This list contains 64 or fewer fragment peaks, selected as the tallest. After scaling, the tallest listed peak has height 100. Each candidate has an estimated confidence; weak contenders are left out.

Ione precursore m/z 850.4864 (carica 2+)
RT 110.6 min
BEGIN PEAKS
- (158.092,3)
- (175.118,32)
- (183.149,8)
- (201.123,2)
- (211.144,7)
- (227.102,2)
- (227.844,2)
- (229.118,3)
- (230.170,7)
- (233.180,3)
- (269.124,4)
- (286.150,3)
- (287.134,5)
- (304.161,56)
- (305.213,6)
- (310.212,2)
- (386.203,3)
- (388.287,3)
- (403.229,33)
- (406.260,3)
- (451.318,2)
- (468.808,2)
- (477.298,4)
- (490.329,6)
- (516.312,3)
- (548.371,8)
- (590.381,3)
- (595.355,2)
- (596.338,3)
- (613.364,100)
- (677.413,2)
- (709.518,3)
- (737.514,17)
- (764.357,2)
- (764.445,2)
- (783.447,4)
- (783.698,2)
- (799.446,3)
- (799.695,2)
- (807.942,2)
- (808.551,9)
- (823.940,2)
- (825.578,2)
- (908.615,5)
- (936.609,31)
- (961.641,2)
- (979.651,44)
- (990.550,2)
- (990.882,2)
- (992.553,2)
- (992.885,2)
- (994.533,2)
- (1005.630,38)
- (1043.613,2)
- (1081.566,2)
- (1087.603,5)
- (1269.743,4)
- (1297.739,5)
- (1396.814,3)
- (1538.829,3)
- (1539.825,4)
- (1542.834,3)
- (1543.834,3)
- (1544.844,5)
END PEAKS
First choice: (+304.21)-K(+304.21)AQC(+47.98)PIVER
P(correct): 90%
Precursor mass error: -0.1 ppm
Share of listed intensity explained: 66%
Backbone bonds with an ion: 8 of 8
Observed mass: 1698.958 Da
Residues whose order the peaks leave open: none
Fragment ions:
158.09,y1-17
175.12,y1
183.15,int(PI-28)
201.12,int(VE-28)
211.14,int(PI)
229.12,int(VE)
286.15,y2-18
287.13,y2-17
304.16,y2
305.21,intact tag
310.21,int(PIV)
386.20,y3-17
403.23,y3
516.31,y4
595.36,y5-18
596.34,y5-17
613.36,y5
709.52,a1
737.51,b1
764.36,y6
808.55,b2
908.62,a3
936.61,b3
1087.60,b4
1269.74,a6
1297.74,b6
1396.81,b7

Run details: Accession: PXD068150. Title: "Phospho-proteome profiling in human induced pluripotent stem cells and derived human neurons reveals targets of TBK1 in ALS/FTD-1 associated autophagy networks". Sampled organism(s): Homo sapiens. Experimental condition: method: TMTpro 18-plex, Orbitrap HCD MS2. The protease here was trypsin. Peptides were fragmented with HCD.